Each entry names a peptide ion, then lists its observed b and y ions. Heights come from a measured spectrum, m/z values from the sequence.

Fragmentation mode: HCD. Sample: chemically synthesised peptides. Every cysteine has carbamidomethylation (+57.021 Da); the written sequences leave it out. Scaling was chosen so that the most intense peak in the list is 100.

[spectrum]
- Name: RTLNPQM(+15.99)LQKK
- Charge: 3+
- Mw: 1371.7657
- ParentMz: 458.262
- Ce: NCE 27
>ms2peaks
mz:485.283 int:100 "b4"
mz:444.752 int:53 "y7(2+)"
mz:663.386 int:27 "y5"
mz:371.240 int:16 "b3"
mz:147.113 int:14 "y1"
mz:516.350 int:13 "y4"
mz:291.672 int:10 "b5(2+)"
mz:429.219 int:8 "b7(2+)"
mz:275.208 int:6 "y2"
mz:710.394 int:6 "b6"
mz:355.701 int:5 "b6(2+)"
mz:791.444 int:4 "y6"
mz:888.497 int:4 "y7"
mz:258.156 int:3 "b2"
mz:403.266 int:3 "y3"
mz:485.761 int:3 "b8(2+)"
mz:857.430 int:3 "b7"
mz:243.145 int:1 "b4(2+)"
mz:582.336 int:1 "b5"
mz:608.840 int:1 "y10(2+)"

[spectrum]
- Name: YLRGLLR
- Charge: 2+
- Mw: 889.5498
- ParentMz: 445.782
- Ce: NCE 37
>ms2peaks
mz:175.119 int:100 "y1"
mz:458.309 int:76 "y4"
mz:603.361 int:51 "b5"
mz:716.445 int:27 "b6"
mz:307.708 int:12 "y5(2+)"
mz:364.250 int:12 "y6(2+)"
mz:433.256 int:12 "b3"
mz:490.277 int:12 "b4"
mz:277.155 int:11 "b2"
mz:401.287 int:5 "y3"
mz:302.184 int:2 "b5(2+)"
mz:614.410 int:1 "y5"

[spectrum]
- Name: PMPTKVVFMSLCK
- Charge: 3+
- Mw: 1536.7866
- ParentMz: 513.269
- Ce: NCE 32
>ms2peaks
mz:655.354 int:100 "y11(2+)"
mz:785.368 int:94 "y6"
mz:884.437 int:84 "y7"
mz:229.101 int:58 "b2"
mz:307.143 int:54 "y2"
mz:638.300 int:53 "y5"
mz:983.505 int:52 "y8"
mz:507.260 int:49 "y4"
mz:556.304 int:24 "y9(2+)"
mz:147.113 int:23 "y1"
mz:720.874 int:19 "y12(2+)"
mz:420.228 int:17 "y3"
mz:1111.600 int:17 "y9"
mz:606.828 int:16 "y10(2+)"
mz:1212.648 int:14 "y10"
mz:555.296 int:9 "b5"
mz:654.364 int:9 "b6"
mz:327.686 int:8 "b6(2+)"
mz:377.220 int:2 "b7(2+)"
mz:427.201 int:2 "b4"
mz:753.433 int:2 "b7"
mz:393.188 int:1 "y6(2+)"

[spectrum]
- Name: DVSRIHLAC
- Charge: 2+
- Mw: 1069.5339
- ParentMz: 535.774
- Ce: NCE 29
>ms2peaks
mz:446.754 int:100 "b8(2+)"
mz:411.235 int:86 "b7(2+)"
mz:354.693 int:81 "b6(2+)"
mz:179.048 int:75 "y1"
mz:250.086 int:71 "y2"
mz:708.379 int:63 "b6"
mz:821.463 int:34 "b7"
mz:892.500 int:20 "b8"
mz:363.170 int:19 "y3"
mz:856.446 int:15 "y7"
mz:478.261 int:14 "y8(2+)"
mz:571.320 int:14 "b5"
mz:458.236 int:10 "b4"
mz:500.229 int:10 "y4"
mz:215.103 int:7 "b2"
mz:428.727 int:7 "y7(2+)"
mz:613.313 int:2 "y5"

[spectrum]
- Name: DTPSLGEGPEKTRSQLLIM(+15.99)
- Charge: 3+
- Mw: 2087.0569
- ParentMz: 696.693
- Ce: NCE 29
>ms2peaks
mz:166.053 int:100 "y1"
mz:936.498 int:51 "y17(2+)"
mz:279.137 int:48 "y2"
mz:217.082 int:23 "b2"
mz:787.914 int:18 "y14(2+)"
mz:905.471 int:17 "b17(2+)"
mz:887.972 int:14 "y16(2+)"
mz:962.013 int:11 "b18(2+)"
mz:844.456 int:10 "y15(2+)"
mz:694.882 int:5 "y12(2+)"
mz:848.929 int:5 "b16(2+)"
mz:392.221 int:4 "y3"
mz:401.167 int:3 "b4"
mz:684.841 int:3 "b13(2+)"
mz:514.251 int:2 "b5"
mz:759.403 int:2 "y13(2+)"
mz:792.387 int:2 "b15(2+)"
mz:505.305 int:1 "y4"
mz:977.545 int:1 "y8"

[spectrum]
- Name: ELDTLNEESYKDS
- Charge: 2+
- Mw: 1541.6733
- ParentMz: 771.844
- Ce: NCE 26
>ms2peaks
mz:349.172 int:100 "y3"
mz:971.395 int:95 "y8"
mz:599.267 int:67 "y5"
mz:243.134 int:59 "b2"
mz:221.077 int:44 "y2"
mz:512.235 int:44 "y4"
mz:459.209 int:43 "b4"
mz:728.310 int:32 "y6"
mz:857.352 int:31 "y7"
mz:358.161 int:27 "b3"
mz:572.293 int:25 "b5"
mz:1084.479 int:25 "y9"
mz:1185.527 int:21 "y10"
mz:106.050 int:12 "y1"

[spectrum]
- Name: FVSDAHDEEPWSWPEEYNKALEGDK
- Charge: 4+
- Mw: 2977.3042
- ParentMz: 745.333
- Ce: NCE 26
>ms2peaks
mz:696.836 int:100 "y12(2+)"
mz:911.396 int:52 "y23(3+)"
mz:833.391 int:31 "y14(2+)"
mz:1030.411 int:23 "b9"
mz:247.144 int:21 "b2"
mz:650.307 int:21 "y16(3+)"
mz:789.875 int:21 "y13(2+)"
mz:1392.664 int:19 "y12"
mz:944.740 int:14 "b24(3+)"
mz:974.957 int:14 "y16(2+)"
mz:564.236 int:9 "b10(2+)"
mz:464.893 int:8 "y12(3+)"
mz:844.377 int:8 "b21(3+)"
mz:319.161 int:7 "y3"
mz:926.431 int:7 "y15(2+)"
mz:944.419 int:7 "y24(3+)"
mz:583.788 int:5 "y10(2+)"
mz:632.325 int:5 "y6"
mz:147.113 int:4 "y1"
mz:448.204 int:4 "y4"
mz:844.043 int:4 "y21(3+)"
mz:874.463 int:4 "y8"
mz:906.398 int:4 "b23(3+)"
mz:1166.569 int:4 "y10"
mz:515.709 int:3 "b9(2+)"
mz:561.288 int:3 "y5"
mz:648.309 int:3 "y11(2+)"
mz:657.275 int:3 "b11(2+)"
mz:700.791 int:3 "b12(2+)"
mz:820.364 int:3 "y20(3+)"
mz:901.369 int:3 "b8"
mz:1037.526 int:3 "y9"
mz:1127.464 int:3 "b10"
mz:1161.513 int:3 "y19(2+)"
mz:1295.611 int:3 "y11"
mz:1313.543 int:3 "b11"
mz:760.420 int:2 "y7"
mz:1400.575 int:2 "b12"
mz:262.140 int:1 "y2"
mz:449.203 int:1 "b4"
mz:526.919 int:1 "y13(3+)"
mz:772.326 int:1 "b7"
mz:1104.000 int:1 "y18(2+)"

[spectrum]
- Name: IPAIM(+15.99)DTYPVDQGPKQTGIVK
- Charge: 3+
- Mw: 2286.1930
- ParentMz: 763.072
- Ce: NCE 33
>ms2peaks
mz:683.888 int:100 "y13(2+)"
mz:282.181 int:95 "b3"
mz:147.113 int:71 "y1"
mz:1366.769 int:70 "y13"
mz:246.181 int:59 "y2"
mz:211.144 int:45 "b2"
mz:927.562 int:37 "y9"
mz:765.420 int:34 "y14(2+)"
mz:1170.648 int:29 "y11"
mz:921.439 int:28 "b8"
mz:528.314 int:27 "y10(2+)"
mz:873.457 int:26 "y16(2+)"
mz:870.541 int:25 "y8"
mz:815.944 int:19 "y15(2+)"
mz:946.975 int:18 "y17(2+)"
mz:1055.621 int:18 "y10"
mz:517.334 int:15 "y5"
mz:585.828 int:15 "y11(2+)"
mz:464.285 int:14 "y9(2+)"
mz:645.393 int:14 "y6"
mz:758.375 int:14 "b7"
mz:395.265 int:12 "b4"
mz:435.774 int:12 "y8(2+)"
mz:416.287 int:9 "y4"
mz:1269.716 int:9 "y12"
mz:1003.517 int:8 "y18(2+)"
mz:542.301 int:7 "b5"
mz:657.328 int:7 "b6"
mz:773.488 int:6 "y7"
mz:1039.035 int:6 "y19(2+)"
mz:359.265 int:5 "y3"
mz:1232.587 int:5 "b11"
mz:1529.832 int:5 "y14"
mz:635.362 int:3 "y12(2+)"
mz:964.975 int:3 "b18(2+)"
mz:885.940 int:2 "b16(2+)"
mz:1021.517 int:2 "b19(2+)"
mz:1417.667 int:2 "b13"
mz:1630.880 int:2 "y15"
mz:1745.907 int:2 "y16"

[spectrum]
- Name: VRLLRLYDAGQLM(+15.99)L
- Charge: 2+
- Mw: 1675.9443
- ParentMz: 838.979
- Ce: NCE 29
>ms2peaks
mz:515.314 int:100 "b8(2+)"
mz:1029.620 int:29 "b8"
mz:699.914 int:19 "b12(2+)"
mz:773.432 int:17 "b13(2+)"
mz:648.339 int:16 "y6"
mz:643.372 int:15 "b11(2+)"
mz:279.137 int:14 "y2"
mz:392.221 int:8 "y3"
mz:579.343 int:7 "b10(2+)"
mz:256.177 int:6 "b2"
mz:550.832 int:6 "b9(2+)"
mz:789.445 int:4 "y13(2+)"
mz:1421.782 int:4 "y12"
mz:457.800 int:3 "b7(2+)"
mz:638.446 int:3 "b5"
mz:914.593 int:3 "b7"
mz:482.345 int:2 "b4"
mz:577.301 int:2 "y5"
mz:1285.738 int:2 "b11"
mz:763.365 int:1 "y7"

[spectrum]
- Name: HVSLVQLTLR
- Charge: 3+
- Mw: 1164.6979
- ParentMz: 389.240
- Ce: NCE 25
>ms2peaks
mz:389.251 int:100 "y3"
mz:437.251 int:72 "b4"
mz:502.335 int:64 "y4"
mz:630.393 int:44 "y5"
mz:536.319 int:41 "b5"
mz:237.135 int:16 "b2"
mz:664.378 int:16 "b6"
mz:175.119 int:13 "y1"
mz:288.203 int:9 "y2"
mz:324.167 int:7 "b3"
mz:268.663 int:4 "b5(2+)"
mz:195.129 int:2 "y3(2+)"
mz:315.700 int:2 "y5(2+)"
mz:332.692 int:2 "b6(2+)"
mz:251.671 int:1 "y4(2+)"

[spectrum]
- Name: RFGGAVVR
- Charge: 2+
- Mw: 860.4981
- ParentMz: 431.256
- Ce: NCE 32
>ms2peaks
mz:175.119 int:100 "y1"
mz:588.325 int:67 "b6"
mz:705.404 int:57 "y7"
mz:558.336 int:39 "y6"
mz:489.257 int:32 "b5"
mz:687.394 int:27 "b7"
mz:501.314 int:5 "y5"
mz:418.220 int:4 "b4"
mz:274.187 int:3 "y2"
mz:245.132 int:2 "b5(2+)"
mz:373.256 int:2 "y3"

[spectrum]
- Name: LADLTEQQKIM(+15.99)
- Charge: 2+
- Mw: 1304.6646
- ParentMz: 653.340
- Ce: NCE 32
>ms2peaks
mz:300.155 int:100 "b3"
mz:893.440 int:49 "y7"
mz:166.053 int:35 "y1"
mz:407.232 int:35 "y3"
mz:792.392 int:23 "y6"
mz:535.291 int:21 "y4"
mz:663.349 int:19 "y5"
mz:1006.524 int:18 "y8"
mz:279.137 int:14 "y2"
mz:185.128 int:8 "b2"
mz:413.239 int:7 "b4"
mz:514.287 int:5 "b5"
mz:447.223 int:4 "y7(2+)"
mz:1140.626 int:3 "b10"